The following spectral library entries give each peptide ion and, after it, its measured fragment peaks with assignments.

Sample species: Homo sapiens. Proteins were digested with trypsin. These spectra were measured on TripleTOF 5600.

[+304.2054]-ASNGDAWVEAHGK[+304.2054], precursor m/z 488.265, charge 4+
110.071   38 = immonium H
130.066   9
132.081   11
136.079   6
141.097   12
143.105   24
145.106   23
147.109   13
157.098   5
158.084   10
159.093   100 = immonium W
161.111   8
162.094   7
163.105   10
165.120   8
170.061   8
175.119   7
181.114   5
187.087   15
201.183   57
203.185   17
205.194   8
209.105   9 = int. AH
213.099   7
219.194   31
221.195   9
229.119   10 = int. VE
230.131   9 = int. AW-CO
241.136   13
258.122   12 = int. AW
258.164   11
285.123   7
286.150   6
304.224   9
305.211   58 = whole tag
320.138   6
341.200   11
348.252   8 = a1
375.244   6
376.247   73 = b1
409.218   6
423.245   6 = y5(2+)
445.267   17 = b2-H2O
451.319   33 = y1
463.283   17 = b2
472.228   5
480.304   7
486.249   5
508.335   50 = y2
577.318   8 = b3
578.330   6
606.373   6
634.348   6 = b4
645.390   20
645.403   21 = y3
716.438   10 = y4
716.441   10
732.341   9 = b5-NH3
749.378   15 = b5
803.381   8 = b6-NH3
820.413   10 = b6
845.492   7 = y5
944.551   24 = y6
1130.626   13 = y7
Estimated confidence: very strong

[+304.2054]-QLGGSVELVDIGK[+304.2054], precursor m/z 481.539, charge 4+
102.055   9 = immonium E
107.025   8
131.072   15
136.078   10
141.102   26
143.105   19
145.104   23
147.024   8
147.108   13
149.038   32
149.117   9
158.090   10
159.104   16
167.047   18
169.099   15
171.117   8
175.117   27
185.096   8
187.102   10
201.085   9
201.124   20
201.185   38
203.185   13
205.190   9
213.092   8
215.104   9
219.193   34
221.197   14
223.080   8
229.117   13
243.139   8
284.125   8
304.215   8
305.209   24
305.210   32 = whole tag
312.154   8
328.194   9
345.226   10
362.226   11
388.252   8
390.299   10
418.296   74
425.261   10
433.270   100 = b1
442.277   52
451.315   49 = y1
475.308   8
508.340   90 = y2
513.312   54
525.269   9
531.380   65
546.356   17 = b2
602.417   28
612.389   23
621.423   14 = y3
660.404   15 = b4
713.429   18
729.440   15
731.458   21
736.458   15 = y4
747.431   19 = b5
814.490   13
975.546   44 = b7
1088.635   10 = b8
Estimated confidence: very strong

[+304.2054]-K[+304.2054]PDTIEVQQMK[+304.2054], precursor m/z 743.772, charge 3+
129.103   9
139.088   7
141.097   22
143.104   41
145.106   30
147.110   27
149.116   11
159.105   12
161.111   10
163.112   9
187.133   12
188.114   6
201.121   7
201.184   100
202.182   7
203.183   30
205.191   21
213.094   17
215.130   9
219.194   56
221.198   10
240.100   8
296.126   16 = int. PDT-H2O
304.233   9
305.210   17
314.137   22 = int. PDT
339.165   10
344.170   7
355.266   7
369.261   68 = b1(2+)
388.284   8
433.304   8
451.324   53 = y1
452.315   8
475.297   36 = b3(2+)
518.323   5
519.323   10
525.824   9 = b4(2+)
537.326   6
538.252   5
556.270   10
582.365   49 = y2
583.348   6
646.887   24 = b6(2+)
647.404   7
692.396   5
693.396   13 = y3-NH3
696.419   12 = b7(2+)
710.395   7
710.443   10
736.528   8
737.513   39 = b1
760.457   11 = b8(2+)
821.456   7 = y4-NH3
824.475   5 = b9(2+)
838.490   6 = y4
937.551   9 = y5
963.046   12
963.581   5
1066.567   6 = y6
1280.720   7 = y8
1492.851   9
1493.777   8
2229.300   24 = prec
Estimated confidence: very strong

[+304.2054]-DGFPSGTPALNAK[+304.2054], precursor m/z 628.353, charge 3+
136.077   14
139.087   8
141.102   21
143.105   29
145.109   19
147.112   10
158.086   7
167.086   7
169.098   16
175.122   9
186.111   7
199.183   7
201.185   76
202.084   10
203.187   22
205.191   15
215.132   7
219.200   41
221.198   21
223.204   13
272.092   11
304.218   7
305.211   21 = whole tag
338.199   8
373.186   7
404.279   8
418.223   7
418.291   10
420.241   22 = b1
433.271   33
434.257   11
450.311   9
451.318   92 = y1
477.262   13 = b2
522.358   25 = y2
534.315   10
538.353   12
562.317   99
566.346   37
596.336   30 = a3
597.322   6
624.334   37 = b3
636.381   11
647.388   14
674.391   6
675.395   100
677.370   11
695.391   14 = y11-NH3(2+)
760.485   10
782.425   20
783.445   7
788.483   52
790.407   7 = b5-H2O
794.427   6
853.523   7
865.427   6 = b6
888.492   6
896.480   9
901.571   12
918.574   7
948.466   7 = b7-H2O
952.575   10
966.495   17 = b7
1256.782   12
Estimated confidence: very strong